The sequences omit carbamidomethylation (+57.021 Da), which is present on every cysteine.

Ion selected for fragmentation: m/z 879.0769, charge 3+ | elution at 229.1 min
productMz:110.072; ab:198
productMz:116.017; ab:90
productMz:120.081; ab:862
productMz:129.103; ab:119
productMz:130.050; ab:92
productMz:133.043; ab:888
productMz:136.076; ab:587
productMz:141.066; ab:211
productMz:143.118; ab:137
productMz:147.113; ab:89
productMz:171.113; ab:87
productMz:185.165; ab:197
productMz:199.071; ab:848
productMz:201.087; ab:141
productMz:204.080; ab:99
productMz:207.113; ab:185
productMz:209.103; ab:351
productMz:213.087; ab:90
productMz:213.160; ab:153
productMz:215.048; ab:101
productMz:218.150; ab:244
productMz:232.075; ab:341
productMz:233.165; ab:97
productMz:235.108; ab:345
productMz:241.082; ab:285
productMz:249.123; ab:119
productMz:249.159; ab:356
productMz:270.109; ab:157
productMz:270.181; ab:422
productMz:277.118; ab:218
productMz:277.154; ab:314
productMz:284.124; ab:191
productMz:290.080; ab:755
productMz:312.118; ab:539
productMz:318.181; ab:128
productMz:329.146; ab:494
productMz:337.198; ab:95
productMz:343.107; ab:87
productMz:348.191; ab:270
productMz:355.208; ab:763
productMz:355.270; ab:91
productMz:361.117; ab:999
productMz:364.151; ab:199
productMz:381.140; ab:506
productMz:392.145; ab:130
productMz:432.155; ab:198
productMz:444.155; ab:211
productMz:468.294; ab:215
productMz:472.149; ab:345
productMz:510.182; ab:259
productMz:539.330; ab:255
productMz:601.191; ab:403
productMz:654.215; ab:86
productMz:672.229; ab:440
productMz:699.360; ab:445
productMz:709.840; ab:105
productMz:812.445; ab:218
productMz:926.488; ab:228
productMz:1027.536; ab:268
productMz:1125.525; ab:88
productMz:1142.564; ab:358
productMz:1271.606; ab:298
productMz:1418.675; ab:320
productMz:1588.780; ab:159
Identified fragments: 147.113 y1 | 218.150 y2 | 355.208 y3 | 468.294 y4 | 539.330 y5 | 699.360 y6 | 812.445 y7 | 926.488 y8 | 1027.536 y9 | 1142.564 y10 | 1271.606 y11 | 1418.675 y12 | 709.840 y12^2 | 1588.780 y14 | 241.082 b2 | 312.118 b3 | 472.149 b4 | 601.191 b5 | 672.229 b6 | 129.103 y1-18 | 337.198 y3-18 | 654.215 b6-18 | 213.087 a2 | 284.124 a3 | 444.155 a4 | 143.118 internal GL-28 | 171.113 internal GL | 185.165 internal LV-28 | 201.087 internal EA | 204.080 internal AC-28 | 207.113 internal AY-28 | 209.103 internal HA | 213.160 internal LV | 232.075 internal AC | 235.108 internal AY | 249.123 internal FE-28 | 249.159 internal YL-28 | 270.181 internal LVG | 277.118 internal FE | 277.154 internal YL | 290.080 internal CE | 318.181 internal GLF | 343.107 internal EAC-18 | 348.191 internal AYL | 361.117 internal EAC | 364.151 internal EAY | 392.145 internal FED | 432.155 internal ACEA | 110.072 immonium H | 120.081 immonium F | 133.043 immonium C(cam) | 136.076 immonium Y
ID: (-17.03)-QEACEAYLVGLFEDTNLCAIHAK
Confidence: 99%
PTMs: cyclisation to pyroglutamate on the N-terminus | Elemental formula: C115H175N29O38S2 | Error: -0.2 ppm | Matched intensity: 84% | Backbone bonds with an ion: 18 of 22 | Protein match: Histone H3.1 (H3C1, P68431) | Observed mass: 2634.209 Da | Order taken from the database: Q1-E2, Y7-V9, G10-L11

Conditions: Sample from Homo sapiens. Nuclear protein extracts of untreated PBMCs, split into four fractions, digested and analysed by LC-MS/MS on a Q Exactive high-resolution mass spectrometer. Fragmentation used: HCD.